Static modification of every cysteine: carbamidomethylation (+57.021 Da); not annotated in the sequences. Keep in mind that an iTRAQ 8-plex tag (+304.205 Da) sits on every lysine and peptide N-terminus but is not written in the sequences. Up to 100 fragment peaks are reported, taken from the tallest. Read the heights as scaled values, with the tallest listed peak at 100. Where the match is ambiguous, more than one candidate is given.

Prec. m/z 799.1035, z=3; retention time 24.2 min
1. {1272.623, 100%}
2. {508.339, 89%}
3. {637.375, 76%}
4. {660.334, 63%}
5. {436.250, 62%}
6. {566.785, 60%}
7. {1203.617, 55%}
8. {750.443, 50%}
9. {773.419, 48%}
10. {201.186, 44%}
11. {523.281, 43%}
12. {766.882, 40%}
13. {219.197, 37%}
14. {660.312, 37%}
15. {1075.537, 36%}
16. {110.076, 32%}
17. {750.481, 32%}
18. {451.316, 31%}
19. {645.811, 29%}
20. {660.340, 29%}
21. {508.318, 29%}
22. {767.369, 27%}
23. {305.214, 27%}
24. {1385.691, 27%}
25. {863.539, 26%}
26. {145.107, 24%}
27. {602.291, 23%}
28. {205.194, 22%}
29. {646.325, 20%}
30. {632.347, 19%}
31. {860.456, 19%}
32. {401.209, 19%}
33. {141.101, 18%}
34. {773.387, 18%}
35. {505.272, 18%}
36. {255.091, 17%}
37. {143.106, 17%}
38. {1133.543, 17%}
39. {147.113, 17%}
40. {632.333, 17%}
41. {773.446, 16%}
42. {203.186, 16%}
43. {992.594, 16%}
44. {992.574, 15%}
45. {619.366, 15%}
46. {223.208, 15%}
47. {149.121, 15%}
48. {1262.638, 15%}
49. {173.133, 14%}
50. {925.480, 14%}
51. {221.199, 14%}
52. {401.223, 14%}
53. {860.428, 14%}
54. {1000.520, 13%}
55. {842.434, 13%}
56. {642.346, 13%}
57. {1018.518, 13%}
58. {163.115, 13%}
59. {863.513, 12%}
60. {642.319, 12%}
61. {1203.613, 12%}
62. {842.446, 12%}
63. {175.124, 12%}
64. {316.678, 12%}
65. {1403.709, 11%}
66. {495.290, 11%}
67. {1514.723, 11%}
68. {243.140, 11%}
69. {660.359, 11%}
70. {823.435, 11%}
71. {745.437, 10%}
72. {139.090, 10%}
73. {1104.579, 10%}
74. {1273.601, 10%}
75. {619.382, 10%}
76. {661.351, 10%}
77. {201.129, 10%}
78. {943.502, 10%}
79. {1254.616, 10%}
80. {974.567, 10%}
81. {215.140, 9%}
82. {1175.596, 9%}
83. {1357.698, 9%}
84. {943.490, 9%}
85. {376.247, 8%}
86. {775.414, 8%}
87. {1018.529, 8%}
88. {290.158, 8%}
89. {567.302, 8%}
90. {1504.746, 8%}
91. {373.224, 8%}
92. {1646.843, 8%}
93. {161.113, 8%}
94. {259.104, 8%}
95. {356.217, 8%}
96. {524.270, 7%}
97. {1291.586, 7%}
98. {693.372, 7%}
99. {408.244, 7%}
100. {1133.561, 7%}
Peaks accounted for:
y1 +K	451.32
y2 +G	508.34
y3 +E	637.38
y4 +L	750.48
y5 +L	863.54
y6 +E	992.59
b1 +M	436.25
b2 +S	523.28
b3 +H	660.34
b4 +I	773.42
b5 +S	860.46
b7 +TG	1018.53
b8 +G	1075.54
b9^2+ +G	566.79
b10 +A	1203.61
b11^2+ +S	645.81
b12 +L	1403.71
b13^2+ +E	766.88
b14^2+ +L	823.44
y3-H2O	619.37
y6-H2O	974.57
b2-H2O	505.27
b3-H2O	642.35
b5-H2O	842.45
b6-H2O	943.50
b7-H2O	1000.52
b11-H2O	1272.62
b12-H2O	1385.69
b12-H2O^2+	693.37
b13-H2O	1514.72
a2	495.29
a3	632.35
LEL internal	356.22
Proposed sequence: MSHISTGGGASLELLEGK, 99%
Theoretical neutral mass: 2394.3038 Da | Error: -6.3 ppm | Cleavages seen: 16 of 17 | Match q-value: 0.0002 | Observed mass: 2394.289 Da | Residues the ladder does not order: T6-G7

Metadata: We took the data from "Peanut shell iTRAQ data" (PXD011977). The sample under study is from Arachis hypogaea. Enzymatic digestion was performed using trypsin. Source instrument: TripleTOF 5600.